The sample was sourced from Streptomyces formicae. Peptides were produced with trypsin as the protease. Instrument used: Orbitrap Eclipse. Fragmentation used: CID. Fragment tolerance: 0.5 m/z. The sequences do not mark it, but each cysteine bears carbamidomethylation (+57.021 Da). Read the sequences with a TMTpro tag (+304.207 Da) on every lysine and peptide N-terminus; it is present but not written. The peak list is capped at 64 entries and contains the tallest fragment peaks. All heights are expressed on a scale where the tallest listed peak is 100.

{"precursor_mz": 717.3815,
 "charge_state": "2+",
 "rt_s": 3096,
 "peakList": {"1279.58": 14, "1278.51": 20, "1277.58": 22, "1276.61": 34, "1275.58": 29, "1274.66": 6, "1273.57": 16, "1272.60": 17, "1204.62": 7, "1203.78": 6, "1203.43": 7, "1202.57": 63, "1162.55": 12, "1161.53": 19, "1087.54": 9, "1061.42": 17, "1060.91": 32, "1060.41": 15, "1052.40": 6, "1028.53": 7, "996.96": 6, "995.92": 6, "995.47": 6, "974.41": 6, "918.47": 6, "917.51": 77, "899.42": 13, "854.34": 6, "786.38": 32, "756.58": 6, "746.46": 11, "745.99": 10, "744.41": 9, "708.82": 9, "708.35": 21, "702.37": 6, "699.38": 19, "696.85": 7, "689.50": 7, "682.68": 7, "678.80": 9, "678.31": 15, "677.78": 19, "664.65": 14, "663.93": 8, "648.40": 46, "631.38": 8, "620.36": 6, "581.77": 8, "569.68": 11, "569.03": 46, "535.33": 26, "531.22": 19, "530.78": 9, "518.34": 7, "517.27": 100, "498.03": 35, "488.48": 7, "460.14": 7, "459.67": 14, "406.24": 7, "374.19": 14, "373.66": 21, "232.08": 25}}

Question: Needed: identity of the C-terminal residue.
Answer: Arginine, written R.

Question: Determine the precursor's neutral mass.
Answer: Multiplying (m/z − 1.00728) by 2 gives a neutral mass of 1432.748 Da.

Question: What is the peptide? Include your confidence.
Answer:
- TEIPGDGIDGR (prob. 99%)

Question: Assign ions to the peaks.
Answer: y2 = 232.08; b1 = 406.24; y4 = 460.14; y5 = 517.27; y5 isotope = 518.34; b2 = 535.33; a3 = 620.36; b3-NH3 = 631.38; b3 = 648.40; parent-H2O++ = 708.35; y8 = 786.38; y9 = 899.42; b6 = 917.51; b6 isotope = 918.47; b7 = 974.41; y10 = 1028.53; b8 = 1087.54; b9 = 1202.57; b9 isotope = 1203.43

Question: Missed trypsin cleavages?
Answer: Count: 0.

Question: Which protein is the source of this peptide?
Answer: Bifunctional protein PyrR (pyrR, A0A291Q3K4), residues 95 to 105.

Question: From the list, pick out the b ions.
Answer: b1, b2, b3, b6, b7, b8 and b9.